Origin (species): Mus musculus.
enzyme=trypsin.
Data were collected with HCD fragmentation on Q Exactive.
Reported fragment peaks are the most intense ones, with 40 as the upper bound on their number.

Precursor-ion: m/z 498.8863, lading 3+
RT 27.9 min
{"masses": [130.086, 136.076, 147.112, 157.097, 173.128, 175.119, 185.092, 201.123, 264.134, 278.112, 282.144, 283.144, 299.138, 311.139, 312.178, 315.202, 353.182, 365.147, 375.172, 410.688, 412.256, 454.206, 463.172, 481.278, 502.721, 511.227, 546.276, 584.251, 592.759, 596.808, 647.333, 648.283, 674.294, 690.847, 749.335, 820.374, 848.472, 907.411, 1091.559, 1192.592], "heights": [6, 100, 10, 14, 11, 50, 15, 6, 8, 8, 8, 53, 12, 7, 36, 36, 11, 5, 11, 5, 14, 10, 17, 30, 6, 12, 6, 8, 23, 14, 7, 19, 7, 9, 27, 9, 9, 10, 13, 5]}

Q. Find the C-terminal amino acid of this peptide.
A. R (arginine).

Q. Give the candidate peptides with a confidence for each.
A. FYYNSATGKC[Trioxidation]HR
Assignment confidence: 90%
Other contenders: none in contention

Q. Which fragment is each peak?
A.
imm Y	136.08
y1	175.12
int(YN)	278.11
a2	283.14
b2	311.14
y2	312.18
int(YNS)	365.15
y6²⁺	375.17
y7²⁺	410.69
y8²⁺	454.21
y3	463.17
y9²⁺	511.23
y10-NH3²⁺	584.25
y10²⁺	592.76
y5	648.28
y11²⁺	674.29
y6	749.34
y7	820.37
y8	907.41